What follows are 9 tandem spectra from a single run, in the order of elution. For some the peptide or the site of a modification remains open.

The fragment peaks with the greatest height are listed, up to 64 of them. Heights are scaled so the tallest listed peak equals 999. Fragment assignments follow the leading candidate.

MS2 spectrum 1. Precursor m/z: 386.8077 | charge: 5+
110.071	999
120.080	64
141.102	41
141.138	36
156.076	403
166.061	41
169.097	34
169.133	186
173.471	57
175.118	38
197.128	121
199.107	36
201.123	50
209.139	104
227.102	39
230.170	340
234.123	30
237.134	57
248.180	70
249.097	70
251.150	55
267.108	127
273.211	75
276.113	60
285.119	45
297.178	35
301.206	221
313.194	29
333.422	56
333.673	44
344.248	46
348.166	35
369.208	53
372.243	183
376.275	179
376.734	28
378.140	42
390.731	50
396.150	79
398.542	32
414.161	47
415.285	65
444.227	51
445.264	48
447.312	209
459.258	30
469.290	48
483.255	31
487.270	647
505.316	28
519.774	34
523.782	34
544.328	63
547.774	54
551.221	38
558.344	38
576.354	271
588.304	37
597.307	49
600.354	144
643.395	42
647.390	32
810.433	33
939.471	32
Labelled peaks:
ion	m/z
y1+	156.076
y2+	285.119
y3+	414.161
y4+	551.221
y4++	276.113
y6++	547.774
y7++	597.307
y7+++	398.542
y8+++	444.227
b1+	301.206
b2+	372.243
b3+	487.270
b4+	600.354
b5++	369.208
y2-H2O+	267.108
y3-H2O+	396.150
y7-H2O++	588.304
a1+	273.211
a2+	344.248
int(HV-CO)	209.139
int(HV)	237.134
int(LH)	251.150
int(E[Carbamidomethyl]K[TMT6plex])	544.328
int(VE[Carbamidomethyl]K[TMT6plex])	643.395
int(E[Carbamidomethyl]K[TMT6plex]HE)	810.433
H immonium	110.071
tag ion	230.170
Shortlist:
1. [TMT6plex]-AADLHVE[Carbamidomethyl]K[TMT6plex]HEEH [toss-up, 45%]
2. [TMT6plex]-AADLHVEK[TMT6plex]H[Carbamidomethyl]EEH [long shot, 30%]
3. another sequence or form [long shot, 25%]
The doubt is over which residue is modified.

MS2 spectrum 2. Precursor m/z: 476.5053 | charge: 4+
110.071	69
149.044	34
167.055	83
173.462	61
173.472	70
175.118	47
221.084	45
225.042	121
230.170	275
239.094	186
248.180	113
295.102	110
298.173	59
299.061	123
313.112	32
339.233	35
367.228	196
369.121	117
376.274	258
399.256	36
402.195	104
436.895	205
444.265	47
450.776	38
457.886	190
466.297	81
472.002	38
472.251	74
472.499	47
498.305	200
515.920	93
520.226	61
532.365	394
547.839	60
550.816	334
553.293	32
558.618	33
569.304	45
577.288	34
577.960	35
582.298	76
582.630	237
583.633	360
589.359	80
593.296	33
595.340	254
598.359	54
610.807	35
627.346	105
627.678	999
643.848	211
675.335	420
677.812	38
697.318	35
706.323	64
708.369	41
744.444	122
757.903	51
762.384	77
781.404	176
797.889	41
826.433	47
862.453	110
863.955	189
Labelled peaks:
ion	m/z
y1+	376.274
y3+	532.365
y5+	744.444
y6++	450.776
y8++	550.816
y10+++	436.895
b1+	367.228
b2+	466.297
b3+	595.340
b3++	298.173
b5++	402.195
b10+++	457.886
y9-NH3++	610.807
b10-NH3++	677.812
b11-NH3++	706.323
a1+	339.233
parent-H2O++++	472.002
parent-NH3++++	472.251
H immonium	110.071
tag ion	230.170
parent-NH3++++ M+1	472.499
Shortlist:
1. [TMT6plex]-HVEADAERPDGVK[TMT6plex] + a sodium ion in place of a proton (+21.982 Da) (site open) [very likely, 90%]

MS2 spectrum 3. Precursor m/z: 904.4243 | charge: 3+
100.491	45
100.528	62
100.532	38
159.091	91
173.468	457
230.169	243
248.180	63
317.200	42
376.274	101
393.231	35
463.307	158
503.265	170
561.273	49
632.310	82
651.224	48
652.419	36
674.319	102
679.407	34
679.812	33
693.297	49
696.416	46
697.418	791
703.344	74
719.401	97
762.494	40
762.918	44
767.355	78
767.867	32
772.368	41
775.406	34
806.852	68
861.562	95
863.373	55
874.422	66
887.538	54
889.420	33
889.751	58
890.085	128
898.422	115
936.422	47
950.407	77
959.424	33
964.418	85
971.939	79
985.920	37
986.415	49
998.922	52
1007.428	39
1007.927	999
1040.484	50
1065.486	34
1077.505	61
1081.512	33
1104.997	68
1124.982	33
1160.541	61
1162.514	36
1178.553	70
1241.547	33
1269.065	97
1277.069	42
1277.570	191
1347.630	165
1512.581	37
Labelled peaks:
ion	m/z
y1+	376.274
y2+	463.307
y4+	697.418
y10+	1347.630
y10++	674.319
y11++	767.355
y13++	874.422
y16++	1040.484
y17++	1104.997
y18++	1162.514
b1+	317.200
b3+	503.265
b4+	632.310
b5+	703.344
b6+	863.373
b7+	964.418
b8+	1077.505
b9+	1178.553
b18++	1124.982
y4-H2O+	679.407
b9-H2O+	1160.541
a7+	936.422
parent-H2O+++	898.422
int(PE[Cation:Na]GTED)	651.224
W immonium	159.091
tag ion	230.169
Shortlist:
1. [TMT6plex]-SADEAC[Carbamidomethyl]TLTWPEGTEDPHSK[TMT6plex] plus a sodium ion in place of a proton (+21.982 Da), site not determined [very likely, 90%]

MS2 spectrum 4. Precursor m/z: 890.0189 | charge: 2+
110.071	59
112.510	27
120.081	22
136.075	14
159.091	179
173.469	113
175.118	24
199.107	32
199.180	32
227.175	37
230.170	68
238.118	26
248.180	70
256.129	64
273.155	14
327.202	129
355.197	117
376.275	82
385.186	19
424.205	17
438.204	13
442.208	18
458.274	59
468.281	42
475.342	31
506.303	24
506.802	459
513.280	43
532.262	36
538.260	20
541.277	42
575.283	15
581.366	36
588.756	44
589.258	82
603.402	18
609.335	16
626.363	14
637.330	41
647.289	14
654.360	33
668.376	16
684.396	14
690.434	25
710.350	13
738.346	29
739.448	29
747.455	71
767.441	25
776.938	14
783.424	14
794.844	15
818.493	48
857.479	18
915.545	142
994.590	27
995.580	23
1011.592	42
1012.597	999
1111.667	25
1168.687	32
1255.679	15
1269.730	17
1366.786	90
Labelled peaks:
ion	m/z
y1+	376.275
y2+	475.342
y3+	603.402
y4+	690.434
y5+	747.455
y6+	818.493
y7+	915.545
y7++	458.274
y8+	1012.597
y8++	506.802
y9+	1111.667
y10+	1168.687
y11+	1269.730
y12+	1366.786
y13++	776.938
b2+	227.175
b6+	668.376
b7+	767.441
y8-H2O+	994.590
y11-H2O++	626.363
a2+	199.180
a7+	739.448
int(PT)	199.107
int(PTG-H2O)	238.118
int(PTG)	256.129
int(PTGV)	355.197
int(WPT)	385.186
int(WPTG)	442.208
int(PPAGSQ)	538.260
W immonium	159.091
tag ion	230.170
Shortlist:
1. IIWPTGVPPAGSQVK[TMT6plex] [near certain, 99%]
Chemical formula: C81[13C]4H136N19[15N]O21
Residues the ladder does not order: none

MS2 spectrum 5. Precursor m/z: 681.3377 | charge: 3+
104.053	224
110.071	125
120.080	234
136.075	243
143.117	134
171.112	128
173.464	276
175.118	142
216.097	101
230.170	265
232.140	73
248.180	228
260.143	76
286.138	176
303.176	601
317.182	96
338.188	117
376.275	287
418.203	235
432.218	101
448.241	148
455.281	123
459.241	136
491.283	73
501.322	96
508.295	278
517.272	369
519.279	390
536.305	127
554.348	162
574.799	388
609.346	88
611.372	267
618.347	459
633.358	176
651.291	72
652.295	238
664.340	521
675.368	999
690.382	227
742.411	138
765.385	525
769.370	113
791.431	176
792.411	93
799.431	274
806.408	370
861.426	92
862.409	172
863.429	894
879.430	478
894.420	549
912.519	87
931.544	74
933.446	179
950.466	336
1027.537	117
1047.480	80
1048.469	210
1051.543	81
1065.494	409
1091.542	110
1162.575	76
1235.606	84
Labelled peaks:
ion	m/z
y1+	175.118
y2+	232.140
y3+	303.176
y4+	418.203
y5+	517.272
y6+	664.340
y7+	765.385
y8+	879.430
y9+	950.466
y10+	1065.494
y12+	1235.606
b2+	448.241
b3+	519.279
b4+	618.347
b5+	675.368
b6+	806.408
b7+	863.429
b9+	1091.542
b10+	1162.575
y8-H2O+	861.426
y8-NH3+	862.409
y9-NH3+	933.446
y10-H2O+	1047.480
y10-NH3+	1048.469
b3-CH4SO+	455.281
b4-CH4SO+	554.348
b5-CH4SO+	611.372
b6-CH4SO+	742.411
b7-CH4SO+	799.431
b8-CH4SO+	912.519
b9-CH4SO+	1027.537
a3+	491.283
int(AV-CO)	143.117
int(AV)	171.112
int(NT)	216.097
int(GLD)	286.138
M immonium	104.053
F immonium	120.080
tag ion	230.170
Shortlist:
1. [TMT6plex]-M[Oxidation]AAVGMGLDANTFVDAGR picked at isotope +1 [near certain, 99%]
Chemical formula: C83[13C]4H142N23[15N]O28S2
Residues the ladder does not order: M1-A2

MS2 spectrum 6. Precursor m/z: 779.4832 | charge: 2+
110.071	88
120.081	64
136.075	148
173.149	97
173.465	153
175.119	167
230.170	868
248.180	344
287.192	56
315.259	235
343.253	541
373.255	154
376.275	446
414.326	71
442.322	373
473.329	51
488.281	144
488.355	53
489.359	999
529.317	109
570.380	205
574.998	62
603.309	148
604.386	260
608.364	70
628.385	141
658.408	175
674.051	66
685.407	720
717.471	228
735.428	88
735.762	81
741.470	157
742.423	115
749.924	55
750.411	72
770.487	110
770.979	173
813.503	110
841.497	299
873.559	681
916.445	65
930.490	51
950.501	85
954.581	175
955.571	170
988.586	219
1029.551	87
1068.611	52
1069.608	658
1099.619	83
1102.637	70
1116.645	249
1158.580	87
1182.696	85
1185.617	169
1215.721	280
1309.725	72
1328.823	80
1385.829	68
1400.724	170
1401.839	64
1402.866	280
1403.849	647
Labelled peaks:
ion	m/z
y1+	376.275
y2+	489.359
y3+	604.386
y4+	717.471
y6+	873.559
y7+	988.586
y8+	1116.645
y9+	1215.721
y9++	608.364
b1+	343.253
b2+	442.322
b3+	570.380
b4+	685.407
b5+	742.423
b6+	841.497
b7+	954.581
b8+	1069.608
b9+	1182.696
y8-NH3+	1099.619
a1+	315.259
a2+	414.326
a6+	813.503
tag ion	230.170
Shortlist:
1. [TMT6plex]-LVQN[Deamidated]GVIDLK[TMT6plex] [near certain, 99%]
Chemical formula: C65[13C]8H126N14[15N]2O20
Residues the ladder does not order: none

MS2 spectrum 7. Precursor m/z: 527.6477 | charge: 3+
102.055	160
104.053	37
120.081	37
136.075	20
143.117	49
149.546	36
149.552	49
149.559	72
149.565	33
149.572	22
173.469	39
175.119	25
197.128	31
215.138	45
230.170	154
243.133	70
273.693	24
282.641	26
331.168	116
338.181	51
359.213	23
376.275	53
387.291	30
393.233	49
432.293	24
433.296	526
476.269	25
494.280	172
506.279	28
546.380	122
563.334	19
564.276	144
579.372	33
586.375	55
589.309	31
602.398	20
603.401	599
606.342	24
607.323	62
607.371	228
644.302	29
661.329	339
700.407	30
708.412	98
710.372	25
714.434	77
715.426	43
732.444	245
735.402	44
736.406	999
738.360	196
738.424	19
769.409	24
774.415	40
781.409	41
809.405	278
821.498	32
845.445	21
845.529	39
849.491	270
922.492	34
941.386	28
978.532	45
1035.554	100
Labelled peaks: none made
Shortlist: not identified

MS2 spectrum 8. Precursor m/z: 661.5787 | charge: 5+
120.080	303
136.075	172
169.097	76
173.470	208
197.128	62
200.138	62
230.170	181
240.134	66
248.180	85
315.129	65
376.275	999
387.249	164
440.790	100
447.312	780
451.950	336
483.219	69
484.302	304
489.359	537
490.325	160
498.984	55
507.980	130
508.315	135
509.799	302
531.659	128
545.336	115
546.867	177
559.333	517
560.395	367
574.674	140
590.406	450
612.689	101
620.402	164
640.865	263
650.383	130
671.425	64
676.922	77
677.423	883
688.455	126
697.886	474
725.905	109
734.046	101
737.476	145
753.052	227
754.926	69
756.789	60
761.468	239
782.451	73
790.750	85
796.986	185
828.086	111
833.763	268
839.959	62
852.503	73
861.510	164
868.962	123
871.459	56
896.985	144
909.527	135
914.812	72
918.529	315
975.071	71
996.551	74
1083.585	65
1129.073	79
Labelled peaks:
ion	m/z
y1+	376.275
y2+	489.359
y3+	590.406
y4+	737.476
y5+	852.503
y6+	909.527
y7+	996.551
y8+	1083.585
b4++	440.790
b5++	490.325
b6++	546.867
b7++	620.402
b8++	677.423
b8+++	451.950
b9+++	484.302
b10++	761.468
b10+++	507.980
b11++	796.986
b11+++	531.659
b12++	861.510
b12+++	574.674
b13++	918.529
b13+++	612.689
b14++	975.071
b14+++	650.383
y12-NH3++	725.905
int(PA)	169.097
int(PAA)	240.134
int(AEN)	315.129
int(PAAEN)	483.219
F immonium	120.080
tag ion	230.170
b10+++ M+1	508.315
Shortlist:
1. [TMT6plex]-K[TMT6plex]VGHVLFNPAAENILASSSGDFTLK[TMT6plex] picked at isotope +1 [near certain, 99%]
Chemical formula: C142[13C]12H247N34[15N]3O42
Residues the ladder does not order: K1-H4, L15-S17

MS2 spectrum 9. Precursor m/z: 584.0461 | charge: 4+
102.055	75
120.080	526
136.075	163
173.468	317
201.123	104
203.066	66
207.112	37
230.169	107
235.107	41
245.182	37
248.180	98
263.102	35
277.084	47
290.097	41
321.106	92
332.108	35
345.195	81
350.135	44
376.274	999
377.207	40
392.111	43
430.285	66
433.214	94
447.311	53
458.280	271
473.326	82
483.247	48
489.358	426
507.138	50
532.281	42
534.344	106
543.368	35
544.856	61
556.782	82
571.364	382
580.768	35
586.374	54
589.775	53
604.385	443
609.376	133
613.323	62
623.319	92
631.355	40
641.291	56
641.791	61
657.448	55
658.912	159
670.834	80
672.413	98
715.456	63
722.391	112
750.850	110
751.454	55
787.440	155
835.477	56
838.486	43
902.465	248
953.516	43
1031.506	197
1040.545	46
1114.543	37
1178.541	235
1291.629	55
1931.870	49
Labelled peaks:
ion	m/z
y1+	376.274
y2+	489.358
y2++	245.182
y3+	604.385
y4+	751.454
y5+	838.486
y6+	953.516
y7+	1040.545
b1+	345.195
b2+	458.280
b3+	571.364
b4+	672.413
b5+	787.440
b6+	902.465
b7+	1031.506
b8+	1178.541
b9+	1291.629
y3-H2O+	586.374
b8-CH4SO+	1114.543
a2+	430.285
a3+	543.368
int(IS)	201.123
int(SD)	203.066
int(SF-CO)	207.112
int(SF)	235.107
int(FD)	263.102
int(EM[Oxidation])	277.084
int(SDS)	290.097
int(TDD)	332.108
int(DSF)	350.135
int(DEM[Oxidation])	392.111
int(DDEM[Oxidation])	507.138
E immonium	102.055
F immonium	120.080
tag ion	230.169
Shortlist:
1. [TMT6plex]-DIITDDEM[Oxidation]ISDSFDLK[TMT6plex] picked at isotope +2 [near certain, 99%]
Chemical formula: C95[13C]8H165N19[15N]2O37S
Residues the ladder does not order: none

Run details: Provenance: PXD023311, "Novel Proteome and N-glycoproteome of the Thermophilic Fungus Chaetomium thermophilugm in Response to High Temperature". Sample: Thermochaetoides thermophila. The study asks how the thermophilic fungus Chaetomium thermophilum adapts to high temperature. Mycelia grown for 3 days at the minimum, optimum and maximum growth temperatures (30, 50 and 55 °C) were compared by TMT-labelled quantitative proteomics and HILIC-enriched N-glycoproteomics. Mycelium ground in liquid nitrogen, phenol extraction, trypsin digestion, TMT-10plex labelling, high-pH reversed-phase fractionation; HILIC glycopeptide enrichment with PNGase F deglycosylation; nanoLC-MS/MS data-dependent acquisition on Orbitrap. Experimental condition: strain: CGMCC 3.17990; material: mycelium; medium: CCM medium; time: 3 days growth; temperature: 30, 50 and 55 °C mixed in one TMT set; fraction: 3. Enzyme used for proteolysis: trypsin. For these measurements the instrument was Q Exactive Plus and fragmentation was done by HCD.